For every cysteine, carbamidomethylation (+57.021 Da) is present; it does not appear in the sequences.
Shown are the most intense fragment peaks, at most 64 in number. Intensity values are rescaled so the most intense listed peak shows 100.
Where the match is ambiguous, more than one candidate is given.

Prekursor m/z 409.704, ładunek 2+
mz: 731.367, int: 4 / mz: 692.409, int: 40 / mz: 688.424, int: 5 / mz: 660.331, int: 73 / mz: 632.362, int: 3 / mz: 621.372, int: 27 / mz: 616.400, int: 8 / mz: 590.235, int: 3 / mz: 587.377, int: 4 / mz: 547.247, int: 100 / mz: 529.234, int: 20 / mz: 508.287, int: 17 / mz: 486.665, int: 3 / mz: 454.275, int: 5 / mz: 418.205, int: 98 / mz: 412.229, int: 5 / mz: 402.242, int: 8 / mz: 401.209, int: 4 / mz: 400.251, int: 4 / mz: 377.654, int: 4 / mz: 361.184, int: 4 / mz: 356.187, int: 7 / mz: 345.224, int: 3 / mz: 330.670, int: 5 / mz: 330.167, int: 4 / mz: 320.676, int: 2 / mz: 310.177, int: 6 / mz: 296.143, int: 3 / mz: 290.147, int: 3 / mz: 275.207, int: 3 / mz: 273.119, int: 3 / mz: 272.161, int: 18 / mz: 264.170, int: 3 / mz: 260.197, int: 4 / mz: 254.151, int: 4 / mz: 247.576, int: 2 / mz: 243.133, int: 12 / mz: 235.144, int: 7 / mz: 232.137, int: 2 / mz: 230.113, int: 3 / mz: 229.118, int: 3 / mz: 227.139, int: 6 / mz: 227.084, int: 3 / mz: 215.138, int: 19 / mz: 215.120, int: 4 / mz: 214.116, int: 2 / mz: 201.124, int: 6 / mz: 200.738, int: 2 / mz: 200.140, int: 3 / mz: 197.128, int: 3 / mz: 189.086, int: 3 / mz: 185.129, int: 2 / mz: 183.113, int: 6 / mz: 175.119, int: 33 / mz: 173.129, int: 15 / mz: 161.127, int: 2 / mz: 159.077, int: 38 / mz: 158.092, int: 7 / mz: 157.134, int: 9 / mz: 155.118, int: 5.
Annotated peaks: y(1) 175.119, y(2) 290.147, y(3) 361.184, y(4) 418.205, y(5) 547.247, y(6) 660.331, y(6)++ 330.670, y(7) 731.367, b(2) 159.077, b(3) 272.161, y(1)-NH3 158.092, y(2)-NH3 273.119, y(5)-H2O 529.234, b(3)-H2O 254.151, internal AL-CO 157.134, internal AL 185.129, internal LE-CO 215.138, internal LE 243.133
Best match: SALEGADR
Reliability: 0.99
Explained intensity: 64%
Protein match: Metallo-beta-lactamase domain-containing protein (aq_1625, O67548)
Measured neutral mass: 817.393 Da

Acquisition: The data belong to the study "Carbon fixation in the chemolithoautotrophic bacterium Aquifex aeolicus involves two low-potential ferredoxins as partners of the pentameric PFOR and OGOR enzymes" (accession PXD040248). In terms of species, the sample is from Aquifex aeolicus. Sample conditions: strain: VF5; material: cells; medium: SME mineral medium with H2/CO2 and thiosulfate; time: late exponential phase; extract: soluble fraction. Digested with trypsin. Note that the data were acquired on Q Exactive with HCD fragmentation.